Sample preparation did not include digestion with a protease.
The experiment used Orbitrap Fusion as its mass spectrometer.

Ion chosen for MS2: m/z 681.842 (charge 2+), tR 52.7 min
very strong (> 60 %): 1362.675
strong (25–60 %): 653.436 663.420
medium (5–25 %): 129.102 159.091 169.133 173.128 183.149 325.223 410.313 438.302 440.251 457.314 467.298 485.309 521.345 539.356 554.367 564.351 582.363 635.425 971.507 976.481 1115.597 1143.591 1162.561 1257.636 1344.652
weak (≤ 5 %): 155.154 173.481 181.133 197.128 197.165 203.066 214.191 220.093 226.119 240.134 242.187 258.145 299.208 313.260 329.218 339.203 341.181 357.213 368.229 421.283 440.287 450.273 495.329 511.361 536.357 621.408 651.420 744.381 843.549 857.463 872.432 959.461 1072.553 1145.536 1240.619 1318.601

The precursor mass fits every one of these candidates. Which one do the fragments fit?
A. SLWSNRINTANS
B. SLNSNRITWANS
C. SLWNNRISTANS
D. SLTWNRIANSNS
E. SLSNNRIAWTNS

Option A.

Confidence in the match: 0.99
Identified fragments:
159.091  immonium W
173.128  a2
203.066  y2-NH3
220.093  y2
744.381  b6
857.463  b7
959.461  y9-NH3
971.507  b8
976.481  y9
1072.553  b9
1115.597  a10
1143.591  b10
1145.536  y10-NH3
1162.561  y10
1257.636  b11
1362.675  precursor